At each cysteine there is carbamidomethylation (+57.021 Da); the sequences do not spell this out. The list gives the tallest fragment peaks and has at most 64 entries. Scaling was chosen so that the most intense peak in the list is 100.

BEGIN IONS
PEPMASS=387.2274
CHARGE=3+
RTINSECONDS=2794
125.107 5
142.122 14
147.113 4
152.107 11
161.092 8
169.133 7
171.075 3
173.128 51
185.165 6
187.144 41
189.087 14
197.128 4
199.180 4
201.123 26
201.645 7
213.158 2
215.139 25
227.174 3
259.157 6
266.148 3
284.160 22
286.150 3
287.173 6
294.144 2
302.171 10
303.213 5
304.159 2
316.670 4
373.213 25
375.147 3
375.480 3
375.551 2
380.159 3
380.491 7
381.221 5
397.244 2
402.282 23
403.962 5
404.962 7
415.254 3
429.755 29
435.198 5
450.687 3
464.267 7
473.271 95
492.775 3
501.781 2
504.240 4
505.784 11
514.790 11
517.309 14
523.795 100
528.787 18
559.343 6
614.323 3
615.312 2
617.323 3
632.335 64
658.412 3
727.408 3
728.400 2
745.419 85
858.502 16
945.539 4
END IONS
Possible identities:
- LTSLLDDVRK, 99%
PTMs: none
Elemental formula: C50H90N14O17
Error: -0.4 ppm
Bond coverage: 9 of 9
From protein: Pre-mRNA-splicing factor sap61 (sap61, O59706)
Organism: Schizosaccharomyces pombe
Residues whose order the peaks leave open: none
Explained peaks: 147.113 [y1], 161.092 [int(TS-CO)], 171.075 [int(TS-H2O)], 173.128 [int(SL-CO)], 187.144 [a2], 189.087 [int(TS)], 197.128 [b2-H2O], 199.180 [int(LL-CO)], 201.123 [int(SL)], 201.645 [y3^2], 215.139 [b2], 227.174 [int(LL)], 259.157 [y4^2], 284.160 [b3-H2O], 302.171 [b3], 303.213 [y2], 316.670 [y5^2], 373.213 [y6^2], 381.221 [p-H2O^3], 397.244 [b4-H2O], 402.282 [y3], 415.254 [b4], 429.755 [y7^2], 464.267 [y8-H2O^2], 473.271 [y8^2], 514.790 [y9-H2O^2], 517.309 [y4], 523.795 [y9^2], 614.323 [y5-H2O], 615.312 [y5-NH3], 632.335 [y5], 727.408 [y6-H2O], 745.419 [y6], 858.502 [y7], 945.539 [y8]

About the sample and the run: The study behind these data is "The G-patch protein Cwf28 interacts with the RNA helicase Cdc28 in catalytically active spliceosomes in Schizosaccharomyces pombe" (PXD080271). Sample origin: Schizosaccharomyces pombe. Sample conditions: strain: h- cwf28-TAP::KanMX4; genotype: Cwf28 C-terminally TAP-tagged; material: tandem affinity purification eluate from cells; treatment: bait: Cwf28-TAP; medium: YE + 5S, 32 °C; extract: tandem affinity purification, tryptic digest. Proteins were subjected to digestion with trypsin. The mass spectrometer used was LTQ Orbitrap Elite, with HCD as the fragmentation method.